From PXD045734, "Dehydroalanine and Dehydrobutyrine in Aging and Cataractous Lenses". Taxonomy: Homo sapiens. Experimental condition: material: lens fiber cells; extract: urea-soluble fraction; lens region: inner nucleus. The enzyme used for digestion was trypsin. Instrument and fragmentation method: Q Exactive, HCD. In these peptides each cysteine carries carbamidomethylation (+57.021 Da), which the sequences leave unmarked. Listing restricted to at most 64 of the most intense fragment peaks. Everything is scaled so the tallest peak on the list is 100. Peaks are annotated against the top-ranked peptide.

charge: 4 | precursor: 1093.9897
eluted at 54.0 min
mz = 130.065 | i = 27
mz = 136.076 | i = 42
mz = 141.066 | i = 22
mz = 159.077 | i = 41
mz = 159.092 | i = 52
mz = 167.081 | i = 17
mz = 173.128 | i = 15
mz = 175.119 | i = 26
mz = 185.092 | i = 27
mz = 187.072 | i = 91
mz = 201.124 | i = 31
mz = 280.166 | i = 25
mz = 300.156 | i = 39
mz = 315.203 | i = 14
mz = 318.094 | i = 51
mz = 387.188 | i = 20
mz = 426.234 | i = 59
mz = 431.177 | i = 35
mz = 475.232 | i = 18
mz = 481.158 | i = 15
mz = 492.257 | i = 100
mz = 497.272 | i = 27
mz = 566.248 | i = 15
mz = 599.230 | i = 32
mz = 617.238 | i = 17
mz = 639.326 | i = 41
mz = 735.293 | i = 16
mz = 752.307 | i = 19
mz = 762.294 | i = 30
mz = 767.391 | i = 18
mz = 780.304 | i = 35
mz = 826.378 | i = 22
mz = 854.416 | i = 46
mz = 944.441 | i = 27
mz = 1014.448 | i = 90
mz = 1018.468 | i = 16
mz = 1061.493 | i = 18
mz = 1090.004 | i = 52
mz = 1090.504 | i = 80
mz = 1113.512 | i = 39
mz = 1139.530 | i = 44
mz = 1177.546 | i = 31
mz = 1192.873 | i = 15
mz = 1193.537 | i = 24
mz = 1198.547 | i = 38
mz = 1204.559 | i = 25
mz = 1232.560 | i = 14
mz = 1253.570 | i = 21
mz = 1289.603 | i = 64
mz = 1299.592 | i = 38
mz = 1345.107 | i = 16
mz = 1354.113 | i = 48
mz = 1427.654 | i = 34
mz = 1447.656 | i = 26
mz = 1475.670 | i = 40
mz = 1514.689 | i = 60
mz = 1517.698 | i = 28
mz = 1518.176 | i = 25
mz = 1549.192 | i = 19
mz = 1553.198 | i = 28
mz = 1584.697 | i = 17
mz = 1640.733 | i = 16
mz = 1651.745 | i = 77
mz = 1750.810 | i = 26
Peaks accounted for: [(175.119, "y1"), (492.257, "y4"), (639.326, "y5"), (767.391, "y6"), (854.416, "y7"), (1014.448, "y8"), (1113.512, "y9"), (1299.592, "y10"), (1427.654, "y12"), (1514.689, "y13"), (1651.745, "y14"), (826.378, "y14++"), (1750.810, "y15"), (944.441, "y16++"), (1061.493, "y18++"), (1090.004, "y19++"), (1139.530, "y20++"), (1289.603, "y23++"), (1354.113, "y24++"), (1475.670, "y26++"), (1549.192, "y27++"), (1584.697, "y28++"), (1198.547, "y32+++"), (187.072, "b2"), (300.156, "b3"), (387.188, "b4"), (617.238, "b6"), (780.304, "b7"), (475.232, "y4-NH3"), (1345.107, "y24-H2O++"), (599.230, "b6-H2O"), (762.294, "b7-H2O"), (159.077, "a2"), (752.307, "a7"), (167.081, "internal PS-H2O"), (173.128, "internal LS-CO"), (185.092, "internal PS"), (201.124, "internal LS"), (318.094, "internal SDD"), (426.234, "internal PSLQ"), (431.177, "internal LSDD"), (481.158, "internal SDDY"), (497.272, "internal PSLQA"), (136.076, "immonium Y"), (159.092, "immonium W"), (1090.504, "y19++ M+1")]
Possible sequences: {"GELSDDYPSLQAM[+15.9949]GWEGNEVGSFHVHSGAWVCSQFPGYR": "99%"}
Chemical formula: C193H270N52O62S2
Calculated monoisotopic mass: 4371.9015 Da
Precursor mass error: +6.5 ppm
Explained intensity: 82%
Bonds covered: 26 of 38
From protein: Beta-crystallin A4 (CRYBA4, P53673)
Species: Homo sapiens
Precursor neutral mass: 4371.930 Da